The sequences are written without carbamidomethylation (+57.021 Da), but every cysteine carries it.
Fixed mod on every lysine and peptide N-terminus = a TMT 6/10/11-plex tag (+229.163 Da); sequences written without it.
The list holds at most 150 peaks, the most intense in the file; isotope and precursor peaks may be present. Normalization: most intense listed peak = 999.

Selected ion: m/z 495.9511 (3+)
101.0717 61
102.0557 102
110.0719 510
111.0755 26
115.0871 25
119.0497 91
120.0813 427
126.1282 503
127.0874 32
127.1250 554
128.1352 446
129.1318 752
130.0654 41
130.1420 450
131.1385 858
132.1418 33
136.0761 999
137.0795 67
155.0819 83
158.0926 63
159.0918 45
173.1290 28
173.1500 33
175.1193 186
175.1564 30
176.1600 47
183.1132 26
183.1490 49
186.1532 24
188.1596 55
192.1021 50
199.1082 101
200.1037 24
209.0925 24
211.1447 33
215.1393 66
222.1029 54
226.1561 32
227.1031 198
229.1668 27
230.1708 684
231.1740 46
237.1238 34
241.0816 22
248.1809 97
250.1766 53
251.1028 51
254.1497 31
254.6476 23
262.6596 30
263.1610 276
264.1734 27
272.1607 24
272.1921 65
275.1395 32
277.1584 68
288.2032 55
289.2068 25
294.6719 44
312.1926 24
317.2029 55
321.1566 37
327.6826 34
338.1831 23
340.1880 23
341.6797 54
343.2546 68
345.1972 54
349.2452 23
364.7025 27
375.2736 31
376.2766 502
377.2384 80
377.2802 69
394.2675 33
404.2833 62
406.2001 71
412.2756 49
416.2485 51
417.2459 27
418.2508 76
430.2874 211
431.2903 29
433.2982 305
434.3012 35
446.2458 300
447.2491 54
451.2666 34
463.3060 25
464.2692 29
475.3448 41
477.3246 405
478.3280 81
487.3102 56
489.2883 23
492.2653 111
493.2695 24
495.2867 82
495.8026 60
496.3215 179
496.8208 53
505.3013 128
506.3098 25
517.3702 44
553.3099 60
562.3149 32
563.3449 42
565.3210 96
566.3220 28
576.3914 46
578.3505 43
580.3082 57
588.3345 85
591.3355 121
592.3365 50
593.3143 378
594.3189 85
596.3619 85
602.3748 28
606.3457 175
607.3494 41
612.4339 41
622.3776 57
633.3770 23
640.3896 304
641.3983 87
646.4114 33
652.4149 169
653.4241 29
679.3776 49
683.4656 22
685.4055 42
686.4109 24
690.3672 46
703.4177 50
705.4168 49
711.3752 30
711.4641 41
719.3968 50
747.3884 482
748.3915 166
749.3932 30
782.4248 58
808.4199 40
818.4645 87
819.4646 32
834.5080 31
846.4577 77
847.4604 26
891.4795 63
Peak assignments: y(1) +K (376.28), y(2) +T (477.32), y(3) +Y (640.39), b(1) +S (317.20), b(2) +E (446.25), b(3) +F (593.31), b(4) +P (690.37), b(5) +G (747.39), b(6) +V (846.46), y(3)-18 (622.38), a(2) (418.25), a(3) (565.32), a(5) (719.40), a(6) (818.46), internal PGV (254.15), imm E (102.06), imm F (120.08), imm Y (136.08), tag ion (230.17), tag reporter (126.13), tag reporter (127.13), tag reporter (128.14), tag reporter (129.13), tag reporter (130.14), tag reporter (131.14), tag reporter iso1 (132.14), imm Y iso1 (137.08), tag ion iso1 (231.17), y(1) iso1 (377.28), b(2) iso1 (447.25), y(2) iso1 (478.33), a(3) iso1 (566.32), b(3) iso1 (594.32), y(3) iso1 (641.40), b(5) iso1 (748.39), b(5) iso2 (749.39), a(6) iso1 (819.46), b(6) iso1 (847.46)
Best candidate: SEFPGVYTK [99%]
Elemental formula: C64[13C]8H110N12[15N]2O19; Calculated monoisotopic mass: 1484.8281 Da; Mass error: +2.3 ppm; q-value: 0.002; Protein match: Complement factor I (CFI, A0A3Q1MIF4); Residues: 588-596; Species: Bos taurus; Measured neutral mass: 1484.831 Da

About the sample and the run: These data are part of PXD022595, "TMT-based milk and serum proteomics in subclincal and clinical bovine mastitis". The sample analysed here came from Bos taurus. Naturally occurring bovine mastitis was studied by quantifying milk and serum proteome changes in healthy cows, cows with subclinical mastitis and cows with clinical mastitis. Samples from individual cows were TMT sixplex labelled together with a pooled internal standard and analysed by shotgun LC-MS/MS; these runs are the serum sets. Conditions of this sample: material: serum. Proteolytic enzyme: trypsin. Recorded on Q Exactive.